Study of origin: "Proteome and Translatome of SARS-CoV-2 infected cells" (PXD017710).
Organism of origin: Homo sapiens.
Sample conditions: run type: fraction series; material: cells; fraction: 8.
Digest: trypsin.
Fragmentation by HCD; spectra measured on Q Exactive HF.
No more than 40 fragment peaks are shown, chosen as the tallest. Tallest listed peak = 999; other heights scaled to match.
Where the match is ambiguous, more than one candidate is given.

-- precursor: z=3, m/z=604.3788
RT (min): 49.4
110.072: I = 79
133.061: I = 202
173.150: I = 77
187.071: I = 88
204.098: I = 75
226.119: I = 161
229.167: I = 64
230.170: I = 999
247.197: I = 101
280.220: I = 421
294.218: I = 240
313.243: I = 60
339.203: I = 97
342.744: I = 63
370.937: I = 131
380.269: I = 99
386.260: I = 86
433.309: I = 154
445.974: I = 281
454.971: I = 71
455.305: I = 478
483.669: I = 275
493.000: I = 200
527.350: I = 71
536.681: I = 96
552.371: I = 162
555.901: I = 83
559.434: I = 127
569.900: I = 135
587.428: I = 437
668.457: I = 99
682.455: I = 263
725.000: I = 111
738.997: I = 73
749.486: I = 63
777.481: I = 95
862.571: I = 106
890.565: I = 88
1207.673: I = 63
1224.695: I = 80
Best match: [TMT6plex]-K[TMT6plex]PPK[TMT6plex]PQLMAN
Reliability: firm
Modifications: a TMT 6/10/11-plex tag on the N-terminus, a TMT 6/10/11-plex tag on K1 and a TMT 6/10/11-plex tag on K4 | Molecular formula: C74[13C]12H146N17[15N]3O19S | Calculated mass: 1810.1107 Da | Precursor error: +2.1 ppm | Matched intensity: 49% | From protein: Eukaryotic translation initiation factor 3 subunit A (EIF3A, Q14152) | Precursor neutral mass: 1810.115 Da | Order taken from the database: P3-K4, P5-Q6
Peak assignments:
110.072: I = 79 (none)
133.061: I = 202 (y1+)
173.150: I = 77 (none)
187.071: I = 88 (y2-NH3+)
204.098: I = 75 (y2+)
226.119: I = 161 (none)
229.167: I = 64 (none)
230.170: I = 999 (tag ion)
247.197: I = 101 (none)
280.220: I = 421 (none)
294.218: I = 240 (b1++)
313.243: I = 60 (none)
339.203: I = 97 (int PQL)
342.744: I = 63 (b2++)
370.937: I = 131 (none)
380.269: I = 99 (none)
386.260: I = 86 (none)
433.309: I = 154 (none)
445.974: I = 281 (none)
454.971: I = 71 (none)
455.305: I = 478 (none)
483.669: I = 275 (none)
493.000: I = 200 (none)
527.350: I = 71 (none)
536.681: I = 96 (none)
552.371: I = 162 (int PPK[TMT6plex])
555.901: I = 83 (none)
559.434: I = 127 (a1+)
569.900: I = 135 (b4++)
587.428: I = 437 (b1+)
668.457: I = 99 (none)
682.455: I = 263 (b6++)
725.000: I = 111 (none)
738.997: I = 73 (b7++)
749.486: I = 63 (none)
777.481: I = 95 (int PPK[TMT6plex]PQ)
862.571: I = 106 (none)
890.565: I = 88 (int PPK[TMT6plex]PQL)
1207.673: I = 63 (y9-NH3+)
1224.695: I = 80 (y9+)